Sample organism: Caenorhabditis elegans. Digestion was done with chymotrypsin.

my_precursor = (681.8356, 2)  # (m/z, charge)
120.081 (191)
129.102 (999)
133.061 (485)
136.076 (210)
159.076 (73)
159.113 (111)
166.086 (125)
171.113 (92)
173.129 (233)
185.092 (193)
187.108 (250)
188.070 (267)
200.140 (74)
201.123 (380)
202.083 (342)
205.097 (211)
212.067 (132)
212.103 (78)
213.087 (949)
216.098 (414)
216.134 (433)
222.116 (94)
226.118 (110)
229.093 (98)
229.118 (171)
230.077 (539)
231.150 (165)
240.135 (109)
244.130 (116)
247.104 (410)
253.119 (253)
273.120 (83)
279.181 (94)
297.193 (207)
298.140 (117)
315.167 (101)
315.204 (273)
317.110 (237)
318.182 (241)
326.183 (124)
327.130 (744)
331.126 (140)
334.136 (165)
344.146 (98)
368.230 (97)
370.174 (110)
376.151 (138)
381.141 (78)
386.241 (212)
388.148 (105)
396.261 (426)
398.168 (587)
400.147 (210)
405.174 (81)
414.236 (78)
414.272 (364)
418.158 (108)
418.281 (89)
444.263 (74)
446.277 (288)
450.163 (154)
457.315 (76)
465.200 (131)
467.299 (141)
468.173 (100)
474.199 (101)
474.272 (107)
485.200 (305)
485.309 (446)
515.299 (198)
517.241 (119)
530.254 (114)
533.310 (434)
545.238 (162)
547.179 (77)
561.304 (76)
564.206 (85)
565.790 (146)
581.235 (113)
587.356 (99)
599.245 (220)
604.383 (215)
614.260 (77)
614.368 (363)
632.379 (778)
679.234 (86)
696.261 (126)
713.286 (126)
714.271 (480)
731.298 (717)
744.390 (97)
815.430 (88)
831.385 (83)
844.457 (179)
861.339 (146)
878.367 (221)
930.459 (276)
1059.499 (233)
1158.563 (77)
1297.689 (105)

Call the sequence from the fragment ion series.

Precursor: m/z 681.8356; charge: 2+; neutral mass: 1361.657 Da.

The y ions, taken from the C-terminus, build up from water plus a proton (19.018):
y1 133.061: +114.043 = N
y2 247.104: +114.043 = N
y3 334.136: +87.032 = S
y4 405.174: +71.038 = A
y ion 731.298: +326.124 = possibly Y + Y
y ion 878.367: +147.069 = F
Last y ion to whole peptide (MH+): 484.30 = an unassigned stretch

b ladder (N-terminus first), start = proton (1.007):
b2 187.108: +186.101 = a gap (could be S + V, in either order)
b3 315.204: +128.096 = K
b4 414.272: +99.068 = V
b5 485.309: +71.037 = A
b6 632.379: +147.070 = F
b8 844.457: +212.078 = a gap (could be D + P, in either order)

From b 844.457, y 405.174 and the neutral mass: 114.04 = N

The steps fix {186.101}KVAF{212.078}NASNN, where a mass stands for residues that they leave open.

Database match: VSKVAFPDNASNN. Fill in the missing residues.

- VS: calculated 186.100, observed 186.101
- PD: calculated 212.080, observed 212.078
Peptide mass: 1361.658 Da (calculated).

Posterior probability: 0.99
Marked peaks: 120.081 (immonium F), 133.061 (y1), 159.113 (a2), 187.108 (b2), 229.093 (y2-H2O), 230.077 (y2-NH3), 247.104 (y2), 273.120 (int(NAS)), 297.193 (b3-H2O), 315.204 (b3), 317.110 (y3-NH3), 318.182 (int(VAF)), 327.130 (int(PDN)), 334.136 (y3), 386.241 (int(SKVA)), 388.148 (y4-NH3), 396.261 (b4-H2O), 398.168 (int(PDNA)), 405.174 (y4), 414.272 (b4), 446.277 (int(KVAF)), 457.315 (a5), 467.299 (b5-H2O), 474.199 (int(FPDN)), 485.200 (int(PDNAS)), 485.309 (b5), 599.245 (int(PDNASN)), 604.383 (a6), 614.368 (b6-H2O), 632.379 (b6), 713.286 (y7-H2O), 714.271 (y7-NH3), 731.298 (y7), 844.457 (b8), 861.339 (y8-NH3), 878.367 (y8), 1158.563 (y11-H2O)